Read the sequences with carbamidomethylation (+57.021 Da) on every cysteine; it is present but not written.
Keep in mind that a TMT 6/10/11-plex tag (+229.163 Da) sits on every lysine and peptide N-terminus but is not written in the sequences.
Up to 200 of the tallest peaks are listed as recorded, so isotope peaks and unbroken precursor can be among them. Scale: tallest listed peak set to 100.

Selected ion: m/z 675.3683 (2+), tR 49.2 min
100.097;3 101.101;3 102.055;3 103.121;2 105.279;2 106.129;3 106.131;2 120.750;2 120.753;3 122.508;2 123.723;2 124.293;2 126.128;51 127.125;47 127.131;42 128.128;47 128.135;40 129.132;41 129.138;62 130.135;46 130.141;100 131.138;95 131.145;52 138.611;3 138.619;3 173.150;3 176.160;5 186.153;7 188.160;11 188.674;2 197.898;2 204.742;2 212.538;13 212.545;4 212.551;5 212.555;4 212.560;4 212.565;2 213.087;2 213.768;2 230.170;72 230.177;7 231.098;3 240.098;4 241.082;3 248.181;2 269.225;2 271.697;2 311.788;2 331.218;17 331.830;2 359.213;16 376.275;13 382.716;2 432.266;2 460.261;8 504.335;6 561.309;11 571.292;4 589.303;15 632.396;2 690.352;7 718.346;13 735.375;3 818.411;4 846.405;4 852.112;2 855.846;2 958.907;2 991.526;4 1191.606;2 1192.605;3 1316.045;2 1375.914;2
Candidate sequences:
* ETEEQQK (confident, 99%)
Modified residues: only the fixed ones; Chemical formula: C51[13C]8H98N12[15N]2O21; Calculated mass: 1348.7240 Da; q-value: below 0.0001; Source protein: LD31448p (Dmel\CG8149, Q9VHC8); Residues: 229-235; Protein's organism: Drosophila melanogaster; Measured neutral mass: 1348.722 Da
Fragment assignments: 102.055 [immonium E]; 126.128 [tag reporter]; 127.125 [tag reporter]; 127.131 [tag reporter]; 128.128 [tag reporter]; 128.135 [tag reporter]; 129.132 [tag reporter]; 129.138 [tag reporter]; 130.135 [tag reporter]; 130.141 [tag reporter]; 131.138 [tag reporter]; 131.145 [tag reporter]; 230.170 [cleaved tag]; 331.218 [a1]; 359.213 [b1]; 376.275 [y1]; 432.266 [a2]; 460.261 [b2]; 504.335 [y2]; 561.309 [a3]; 571.292 [b3-H2O]; 589.303 [b3]; 632.396 [y3]; 690.352 [a4]; 718.346 [b4]; 818.411 [a5]; 846.405 [b5]; 991.526 [y6]

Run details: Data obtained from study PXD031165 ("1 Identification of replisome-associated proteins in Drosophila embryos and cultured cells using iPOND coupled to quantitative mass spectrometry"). Organism(s): Drosophila melanogaster. Sample conditions: material: whole embryos; time: 3-5 h after egg laying (post-MZT); extract: iPOND streptavidin pull-down of EdU-labelled nascent chromatin; multiplexed conditions: EdU pulse and thymidine chase replicates. Digestion of the proteins employed trypsin. Dissociation method: HCD.